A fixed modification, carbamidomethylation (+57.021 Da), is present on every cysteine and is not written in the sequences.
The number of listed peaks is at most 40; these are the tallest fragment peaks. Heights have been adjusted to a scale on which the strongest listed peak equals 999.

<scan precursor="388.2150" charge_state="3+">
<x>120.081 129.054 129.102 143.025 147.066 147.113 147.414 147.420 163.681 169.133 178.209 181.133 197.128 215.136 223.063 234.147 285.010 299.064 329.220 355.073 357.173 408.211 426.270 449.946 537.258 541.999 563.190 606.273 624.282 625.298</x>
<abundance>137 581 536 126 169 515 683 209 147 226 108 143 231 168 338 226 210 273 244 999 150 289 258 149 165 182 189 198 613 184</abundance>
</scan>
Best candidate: KLSPISESSSK (99%)
Elemental formula: C49H87N13O19
Precursor error: -0.8 ppm
Explained intensity: 35%
Backbone bonds with an ion: 7 of 10
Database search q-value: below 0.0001
Source protein: Uncharacterized protein (LOC113508748, A0A7E5X534)
Observed mass: 1161.623 Da
Stretches of unproven order: K1-S3
Ions assigned: 129.102 [y1-H2O]; 147.113 [y1]; 234.147 [y2]; 329.220 [b3]; 408.211 [y4]; 426.270 [b4]; 537.258 [y5]; 606.273 [y6-H2O]; 624.282 [y6]

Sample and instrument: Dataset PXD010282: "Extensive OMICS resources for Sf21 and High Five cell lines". The study's record names Spodoptera frugiperda and Trichoplusia ni. Recorded for this sample: strain: High Five; material: cells; extract: tryptic peptides, high pH reversed-phase prefractionated; method: MaxQuant Andromeda peak list, HCD FTMS. Digested with trypsin. Processing: isotope clusters collapsed and converted to charge 1; other peaks left as measured.